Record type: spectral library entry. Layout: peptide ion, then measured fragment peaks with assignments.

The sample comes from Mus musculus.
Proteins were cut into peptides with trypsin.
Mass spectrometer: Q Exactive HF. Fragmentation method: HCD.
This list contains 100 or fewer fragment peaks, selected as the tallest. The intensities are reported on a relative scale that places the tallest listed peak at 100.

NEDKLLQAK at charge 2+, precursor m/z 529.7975
110.072	23	?
112.087	6	?
115.087	6	?
116.071	7	?
120.081	57	?
129.066	8	?
129.103	100	y1-H2O
130.087	39	y1-NH3
136.076	38	?
141.102	5	?
143.118	15	?
147.113	44	y1
155.082	5	?
156.113	6	?
157.061	11	?
158.093	15	?
171.077	11	?
175.119	62	?
181.061	12	?
182.093	9	?
183.149	16	?
185.056	10	?
185.165	6	?
195.088	5	?
197.129	8	?
198.087	5	?
199.072	20	?
199.181	8	?
200.103	6	?
200.140	9	y2-H2O
201.124	11	y2-NH3
204.134	6	?
209.092	6	?
211.144	5	?
215.139	8	?
216.098	36	a2
218.150	46	y2
225.124	6	?
226.082	14	b2-H2O
226.119	15	?
227.067	9	b2-NH3
227.176	8	?
229.119	5	?
232.111	5	?
240.134	5	?
242.150	14	?
243.134	15	?
244.093	18	b2
244.130	12	?
255.145	5	?
267.145	6	?
271.177	16	?
284.172	27	?
285.156	7	?
288.203	26	?
302.183	13	?
313.187	6	LQA internal
315.203	6	?
317.218	5	?
326.171	6	?
328.198	23	y3-H2O
329.182	26	y3-NH3
337.150	6	?
339.203	9	?
342.094	6	b3-NH3
346.209	17	y3
355.162	7	?
355.234	11	LLQ internal
357.213	6	DKL internal
359.120	10	b3
383.155	7	?
395.215	5	?
401.288	10	?
424.256	5	?
426.272	5	LLQA internal
459.293	40	y4
463.769	6	y8-H2O 2+
468.245	12	?
470.188	8	b4-NH3
470.298	6	DKLL internal
472.216	8	?
494.284	6	?
496.241	10	?
512.319	16	?
513.303	6	?
572.378	42	y5
582.289	8	b5-H2O
583.273	5	b5-NH3
598.355	7	?
600.300	11	b5
635.295	14	?
654.315	12	?
686.407	5	?
700.472	15	y6
713.383	5	b6
750.321	32	?
761.389	6	?
815.500	27	y7
863.407	18	?
960.458	5	?
Confidence: confident

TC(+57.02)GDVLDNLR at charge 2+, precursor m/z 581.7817
110.072	25	?
115.087	5	?
116.071	4	?
117.906	4	?
119.082	78	?
120.081	27	?
124.774	3	?
127.051	5	?
127.087	5	?
129.099	5	?
129.103	52	?
130.086	6	?
133.043	12	immonium C(cam)
136.076	17	?
141.066	4	?
141.102	6	?
143.082	4	?
143.118	3	?
145.098	16	?
147.113	8	?
151.929	3	?
153.066	3	?
155.118	5	?
158.093	10	y1-NH3
159.092	8	?
171.077	8	?
173.129	10	?
175.119	45	y1
181.097	4	?
183.113	7	?
183.150	4	?
185.092	5	?
185.165	10	?
186.124	7	?
187.108	7	?
197.129	5	?
199.108	3	?
200.139	5	?
201.033	5	?
201.123	7	?
209.140	5	?
209.720	4	?
209.727	6	?
210.022	8	?
210.088	4	?
212.103	4	?
213.087	9	?
213.160	4	?
215.103	4	?
215.139	3	?
218.060	7	?
226.119	8	?
227.049	23	?
228.098	8	?
228.134	4	?
230.077	4	?
231.113	5	?
234.091	10	a2
237.135	8	?
240.098	5	?
240.135	5	?
249.124	4	?
249.161	3	?
251.151	4	?
258.145	6	?
260.198	4	?
262.086	17	b2
271.177	4	y2-NH3
272.125	10	GDV internal
284.122	3	?
288.203	10	y2
290.146	4	?
303.311	10	?
319.108	4	b3
333.087	26	C(+57.02)GD internal
343.162	11	LDN internal
385.220	7	y3-NH3
395.468	3	?
402.246	48	y3
404.160	4	?
409.185	4	?
419.190	3	?
421.227	3	?
434.134	13	b4
462.219	4	?
465.247	4	?
500.246	4	y4-NH3
517.274	30	y4
532.274	6	?
591.316	3	?
619.305	12	?
630.359	41	y5
693.334	8	?
704.427	4	?
727.372	4	?
729.426	43	y6
832.414	3	?
844.454	23	y7
901.475	100	y8
1061.505	5	y9
Confidence: confident

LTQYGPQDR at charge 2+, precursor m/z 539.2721
110.072	32	?
112.087	4	immonium R-NH3
115.022	2	?
115.087	5	?
116.071	4	?
119.082	9	?
120.081	6	?
125.108	5	?
127.087	6	GP-CO internal
128.082	2	?
129.066	6	?
129.103	19	?
130.087	3	?
136.076	12	immonium Y
141.102	2	?
142.123	21	?
143.118	2	?
147.113	5	?
152.107	10	?
155.082	5	GP internal
157.109	3	y1-H2O
158.093	8	y1-NH3
159.077	2	?
167.093	2	?
169.134	5	?
171.113	3	?
172.108	2	?
173.129	8	?
175.119	59	y1
178.054	2	?
187.144	21	a2
195.077	7	?
195.088	5	?
197.129	22	b2-H2O
198.124	5	PQ-CO internal
202.086	2	?
212.104	4	TQ-H2O internal
214.155	3	?
215.140	7	b2
226.082	2	?
226.119	10	PQ internal
230.114	20	TQ internal
240.018	3	?
240.098	6	?
240.134	2	?
246.124	14	?
246.157	2	?
247.108	13	?
249.619	2	y4-NH3 2+
255.145	2	?
258.133	8	y4 2+
259.140	2	?
262.151	7	?
264.135	8	QY-CO internal
274.119	4	?
275.103	6	?
283.140	4	GPQ internal
286.644	3	y5 2+
290.146	11	y2
292.130	2	QY internal
320.173	4	?
325.188	12	b3-H2O
338.183	2	?
341.146	5	PQD internal
343.198	3	b3
358.140	2	?
393.177	2	TQY internal
398.167	5	GPQD internal
401.179	5	y3-NH3
418.204	10	y3
423.199	12	y7-H2O 2+
446.204	2	QYGP internal
455.225	4	?
472.244	2	?
480.221	2	?
493.209	3	?
498.231	8	y4-NH3
513.279	5	?
515.258	37	y4
554.270	2	y5-H2O
555.253	13	y5-NH3
564.246	4	?
572.280	100	y5
575.280	3	?
631.320	2	?
639.333	10	?
671.278	4	?
718.316	7	y6-NH3
735.344	88	y6
738.344	3	?
792.424	5	?
828.370	2	?
845.392	7	y7-H2O
846.376	24	y7-NH3
851.425	6	?
863.402	31	y7
947.424	2	y8-NH3
950.498	2	?
964.451	14	y8
974.435	5	?
Confidence: confident

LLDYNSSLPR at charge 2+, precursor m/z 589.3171
110.072	38	?
115.087	9	?
116.071	4	?
120.081	16	?
129.103	100	?
130.050	3	?
130.087	13	?
136.076	23	immonium Y
143.118	4	?
145.097	4	?
147.113	14	?
155.082	5	?
157.134	3	?
158.093	11	y1-NH3
159.092	4	?
167.093	3	?
167.118	4	?
169.098	3	?
171.113	3	?
175.119	46	y1
178.134	7	?
183.113	4	?
185.129	3	?
187.109	4	?
197.129	6	?
199.072	4	?
199.108	10	?
199.181	29	a2
201.124	11	?
209.140	9	?
210.051	3	?
213.087	5	?
215.139	3	?
223.155	17	?
226.119	6	?
227.103	6	?
227.176	10	b2
229.119	7	?
229.130	6	?
230.078	4	?
237.135	4	?
240.135	16	?
242.151	4	?
244.166	4	?
245.077	7	?
246.156	5	?
251.103	5	?
251.151	25	?
255.146	12	y2-NH3
258.145	9	?
268.166	4	?
272.172	18	y2
276.155	4	?
290.146	4	?
297.156	5	?
298.160	6	?
298.176	11	SLP internal
303.304	4	?
314.098	5	?
314.135	5	?
315.167	3	?
323.136	3	?
332.110	4	?
332.208	10	?
342.203	4	b3
350.219	3	?
354.214	5	?
405.178	3	?
415.202	4	?
416.262	13	?
417.266	46	?
423.225	4	?
429.163	5	?
461.153	3	?
465.245	14	?
472.289	5	y4
474.325	4	?
500.284	3	?
510.288	4	?
534.256	5	?
553.227	3	?
558.204	4	?
559.320	10	y5
561.316	4	?
566.294	4	?
571.237	7	?
572.287	4	?
576.279	4	?
594.291	13	?
615.311	6	?
619.278	8	?
656.338	3	y6-NH3
673.364	13	y6
826.344	4	?
836.428	18	y7
849.369	11	?
940.388	4	?
951.455	38	y8
962.453	6	?
1064.534	5	y9
Confidence: confident

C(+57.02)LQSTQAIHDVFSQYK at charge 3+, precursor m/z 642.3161
110.072	55	immonium H
116.017	5	?
120.081	24	immonium F
127.087	24	?
129.103	60	y1-H2O
130.087	25	y1-NH3
132.081	6	?
133.043	24	a1
136.076	22	immonium Y
139.050	4	?
147.113	29	y1
155.118	16	?
159.092	9	?
161.038	15	?
166.061	4	?
175.119	20	?
178.065	11	?
183.113	8	?
185.165	9	?
187.087	11	?
198.088	4	?
199.108	7	?
199.181	4	?
200.139	7	?
201.106	9	?
201.123	5	?
210.124	7	?
213.087	5	?
213.160	6	?
216.098	7	?
217.136	6	?
218.150	5	?
223.156	9	?
226.119	7	?
226.155	4	?
227.103	11	?
228.117	5	?
229.101	21	?
230.114	6	?
234.124	6	?
235.110	4	?
235.119	22	?
244.166	13	?
245.093	4	?
245.130	4	?
246.127	100	a2
247.108	4	?
251.151	20	?
253.093	8	?
258.160	13	?
274.123	11	b2
283.141	4	TQA-H2O internal
286.155	19	?
290.132	4	?
292.165	4	y2-H2O
294.182	5	?
299.136	6	?
301.151	6	TQA internal
301.187	6	?
303.315	4	?
310.176	11	y2
346.152	22	?
352.162	6	HDV internal
364.235	8	?
390.166	5	?
391.234	11	?
392.106	4	?
402.181	6	b3
410.167	4	?
421.208	6	y3-NH3
428.179	8	?
498.232	5	?
499.215	7	?
512.226	12	?
512.250	5	y8 2+
522.211	6	?
525.268	11	y4
540.221	30	?
587.389	6	?
632.342	35	?
633.856	13	?
653.306	13	?
672.336	7	y5
686.455	6	?
752.361	5	?
757.494	9	?
771.404	7	y6
824.439	5	?
842.452	6	?
881.407	8	b15-NH3 2+
886.430	10	y7
907.435	4	?
920.559	23	?
985.512	6	?
994.491	5	?
995.492	5	?
1023.490	12	y8
1049.601	11	?
1146.654	17	?
1208.612	6	?
Confidence: confident